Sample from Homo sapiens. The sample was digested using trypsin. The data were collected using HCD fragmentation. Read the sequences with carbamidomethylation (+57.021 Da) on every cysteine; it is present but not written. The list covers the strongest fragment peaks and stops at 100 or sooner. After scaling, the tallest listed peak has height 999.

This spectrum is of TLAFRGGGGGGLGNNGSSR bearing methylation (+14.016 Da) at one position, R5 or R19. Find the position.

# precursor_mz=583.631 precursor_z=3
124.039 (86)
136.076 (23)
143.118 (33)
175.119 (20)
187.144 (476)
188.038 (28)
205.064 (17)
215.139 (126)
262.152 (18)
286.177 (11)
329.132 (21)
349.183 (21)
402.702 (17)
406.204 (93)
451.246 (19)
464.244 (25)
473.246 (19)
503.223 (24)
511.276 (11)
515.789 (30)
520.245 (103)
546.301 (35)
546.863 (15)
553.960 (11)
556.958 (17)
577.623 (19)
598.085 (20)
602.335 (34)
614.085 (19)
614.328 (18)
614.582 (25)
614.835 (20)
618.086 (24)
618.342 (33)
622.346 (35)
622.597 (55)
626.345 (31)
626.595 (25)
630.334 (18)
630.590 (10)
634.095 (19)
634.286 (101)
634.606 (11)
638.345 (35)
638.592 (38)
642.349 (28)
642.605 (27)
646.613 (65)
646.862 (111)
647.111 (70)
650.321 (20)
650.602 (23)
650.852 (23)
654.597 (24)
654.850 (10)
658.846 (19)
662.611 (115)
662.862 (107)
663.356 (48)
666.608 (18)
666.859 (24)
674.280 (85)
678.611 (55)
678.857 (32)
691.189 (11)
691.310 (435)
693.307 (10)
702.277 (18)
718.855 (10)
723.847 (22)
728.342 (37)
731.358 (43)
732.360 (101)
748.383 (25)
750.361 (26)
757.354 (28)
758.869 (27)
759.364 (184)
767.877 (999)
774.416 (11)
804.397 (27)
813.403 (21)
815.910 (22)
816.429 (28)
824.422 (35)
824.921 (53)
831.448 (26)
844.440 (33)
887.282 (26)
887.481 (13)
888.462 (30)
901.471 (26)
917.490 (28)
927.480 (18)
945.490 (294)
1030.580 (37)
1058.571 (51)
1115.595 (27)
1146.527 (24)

The position is R5, as in TLAFR[Methyl]GGGGGGLGNNGSSR. The ion evidence from y5 at 520.245, y7 at 691.310 and b11 at 945.490 matches a modified R5 and not a modification on R19.

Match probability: 99%
Matched peaks:
175.12: y1
187.14: a2
215.14: b2
262.15: y2
286.18: b3
349.18: y3
402.70: y8^2
406.20: y4
464.24: b11-H2O^2
473.25: b11^2
503.22: y5-NH3
520.25: y5
577.62: precursor-H2O^3
634.29: y6
650.32: y15-NH3^2
674.28: y7-NH3
691.31: y7
723.85: y16-NH3^2
732.36: y16^2
758.87: y17-H2O^2
759.36: y17-NH3^2
767.88: y17^2
774.42: b8
804.40: y8
815.91: y18-NH3^2
824.42: y18^2
824.92: y18^2 isotope
831.45: b9
888.46: b10
917.49: a11
927.48: b11-H2O
945.49: b11
1030.58: a12
1058.57: b12
1115.60: b13
1146.53: y14